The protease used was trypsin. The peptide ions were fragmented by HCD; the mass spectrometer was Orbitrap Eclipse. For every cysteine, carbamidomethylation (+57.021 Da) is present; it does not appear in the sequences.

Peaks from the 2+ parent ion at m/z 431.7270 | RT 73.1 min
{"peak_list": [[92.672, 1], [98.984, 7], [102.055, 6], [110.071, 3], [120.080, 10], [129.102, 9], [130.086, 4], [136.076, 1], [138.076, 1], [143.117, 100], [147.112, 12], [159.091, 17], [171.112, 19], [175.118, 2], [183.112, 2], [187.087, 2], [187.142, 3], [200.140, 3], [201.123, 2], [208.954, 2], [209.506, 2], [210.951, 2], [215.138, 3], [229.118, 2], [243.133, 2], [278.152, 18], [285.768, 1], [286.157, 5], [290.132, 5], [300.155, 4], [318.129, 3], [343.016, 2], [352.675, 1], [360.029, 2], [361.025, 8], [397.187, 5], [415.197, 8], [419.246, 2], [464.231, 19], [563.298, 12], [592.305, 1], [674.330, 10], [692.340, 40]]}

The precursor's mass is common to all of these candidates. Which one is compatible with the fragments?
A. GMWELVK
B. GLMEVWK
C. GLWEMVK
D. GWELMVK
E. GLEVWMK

Option E. The number of matched b and y ions is 1 for A, 3 for B, 3 for C, 1 for D and 7 for E.

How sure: 0.99
Fragment annotation: 102.055 -> Imm-E | 129.102 -> y1-H2O | 130.086 -> y1-NH3 | 143.117 -> a2 | 147.112 -> y1 | 159.091 -> Imm-W | 171.112 -> b2 | 201.123 -> internal-EV-CO | 215.138 -> internal-LE-CO | 229.118 -> internal-EV | 243.133 -> internal-LE | 278.152 -> y2 | 286.157 -> internal-VW | 300.155 -> b3 | 397.187 -> internal-EVW-H2O | 415.197 -> internal-EVW | 464.231 -> y3 | 563.298 -> y4 | 674.330 -> y5-H2O | 692.340 -> y5